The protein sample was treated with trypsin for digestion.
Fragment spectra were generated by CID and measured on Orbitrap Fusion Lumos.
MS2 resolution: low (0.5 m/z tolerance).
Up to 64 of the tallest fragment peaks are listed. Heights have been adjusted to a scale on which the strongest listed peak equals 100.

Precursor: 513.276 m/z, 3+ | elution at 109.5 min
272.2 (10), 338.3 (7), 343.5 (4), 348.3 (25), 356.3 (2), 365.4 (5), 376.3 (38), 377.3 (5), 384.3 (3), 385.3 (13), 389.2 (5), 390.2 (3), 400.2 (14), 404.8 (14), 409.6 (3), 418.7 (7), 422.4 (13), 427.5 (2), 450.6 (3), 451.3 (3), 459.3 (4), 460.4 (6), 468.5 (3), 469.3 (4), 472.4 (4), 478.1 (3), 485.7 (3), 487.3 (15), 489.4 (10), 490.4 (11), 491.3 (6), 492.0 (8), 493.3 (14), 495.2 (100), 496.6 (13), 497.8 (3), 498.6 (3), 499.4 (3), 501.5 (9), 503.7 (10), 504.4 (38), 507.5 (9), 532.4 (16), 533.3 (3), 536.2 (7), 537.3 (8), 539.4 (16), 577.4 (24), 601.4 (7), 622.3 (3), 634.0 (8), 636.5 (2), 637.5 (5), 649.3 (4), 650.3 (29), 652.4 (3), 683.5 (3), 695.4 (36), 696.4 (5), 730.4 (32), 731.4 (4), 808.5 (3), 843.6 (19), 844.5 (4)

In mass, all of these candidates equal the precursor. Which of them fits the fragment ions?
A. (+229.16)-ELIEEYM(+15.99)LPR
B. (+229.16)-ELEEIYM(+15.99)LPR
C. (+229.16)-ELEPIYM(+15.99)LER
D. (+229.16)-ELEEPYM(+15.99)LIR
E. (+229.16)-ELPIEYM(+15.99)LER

Best fit: B
Looking at matched b and y ions, we get 8 for A, 12 for B, 4 for C, 8 for D and 3 for E.

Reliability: very high
Fragment assignments:
mz,ion
272.2,y2
348.3,y5^2
385.3,y3
404.8,y6^2
422.4,b5^2
469.3,y7^2
472.4,b2
503.7,b6^2
507.5,precursor-18^3
532.4,y4
533.3,y4 iso1
577.4,b7^2
601.4,b3
695.4,y5
696.4,y5 iso1
730.4,b4
731.4,b4 iso1
808.5,y6
843.6,b5
844.5,b5 iso1